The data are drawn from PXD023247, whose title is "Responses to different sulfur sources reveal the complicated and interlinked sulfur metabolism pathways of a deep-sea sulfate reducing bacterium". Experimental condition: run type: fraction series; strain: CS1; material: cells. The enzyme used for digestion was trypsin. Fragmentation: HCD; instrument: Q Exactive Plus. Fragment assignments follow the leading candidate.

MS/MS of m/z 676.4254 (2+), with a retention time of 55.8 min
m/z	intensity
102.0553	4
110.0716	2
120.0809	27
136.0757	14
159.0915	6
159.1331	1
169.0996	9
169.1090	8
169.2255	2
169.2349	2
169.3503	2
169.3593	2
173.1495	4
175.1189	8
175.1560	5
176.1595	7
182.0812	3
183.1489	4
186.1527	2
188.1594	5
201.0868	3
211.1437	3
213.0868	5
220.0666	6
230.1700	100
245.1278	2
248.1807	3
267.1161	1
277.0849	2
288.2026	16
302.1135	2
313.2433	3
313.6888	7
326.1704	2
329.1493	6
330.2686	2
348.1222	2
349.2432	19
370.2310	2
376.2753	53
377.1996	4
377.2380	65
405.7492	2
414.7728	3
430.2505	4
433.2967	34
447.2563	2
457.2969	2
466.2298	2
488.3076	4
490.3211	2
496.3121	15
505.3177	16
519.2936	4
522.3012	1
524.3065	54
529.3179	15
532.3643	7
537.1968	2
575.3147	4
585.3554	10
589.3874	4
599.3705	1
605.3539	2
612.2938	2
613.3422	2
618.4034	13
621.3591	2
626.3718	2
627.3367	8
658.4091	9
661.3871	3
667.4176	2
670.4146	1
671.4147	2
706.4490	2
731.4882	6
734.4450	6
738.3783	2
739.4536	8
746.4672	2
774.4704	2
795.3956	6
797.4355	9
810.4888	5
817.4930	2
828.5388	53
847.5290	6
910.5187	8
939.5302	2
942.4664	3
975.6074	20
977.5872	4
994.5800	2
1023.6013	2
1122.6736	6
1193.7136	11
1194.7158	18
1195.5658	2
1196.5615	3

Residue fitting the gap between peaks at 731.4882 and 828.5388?
The match is proline (P): gap 97.0506, residue mass 97.0528.

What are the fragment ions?
376.28: y1, 505.32: y2, 618.40: y3, 731.49: y4, 828.54: y5, 414.77: y5++, 975.61: y6, 488.31: y6++, 377.24: b1, 524.31: b2, 621.36: b3, 734.45: b4, 847.53: b5, 349.24: a1, 496.31: a2, 706.45: a4, 667.42: precursor-H2O++, 183.15: PL-CO internal, 211.14: PL internal, 245.13: FP internal, 102.06: imm(E), 120.08: imm(F), 230.17: whole tag

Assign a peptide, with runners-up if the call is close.
  [TMT6plex]-FFPLLEK[TMT6plex], almost certain

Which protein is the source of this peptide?
C4-dicarboxylate ABC transporter substrate-binding protein (DQK91_04470, A0A6P1ZK02), residues 132 to 138.

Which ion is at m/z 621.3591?
The annotation at m/z 621.3591 is b3, which stands for the first 3 residues (FFP), charge 1+.

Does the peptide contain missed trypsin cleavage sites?
No missed sites.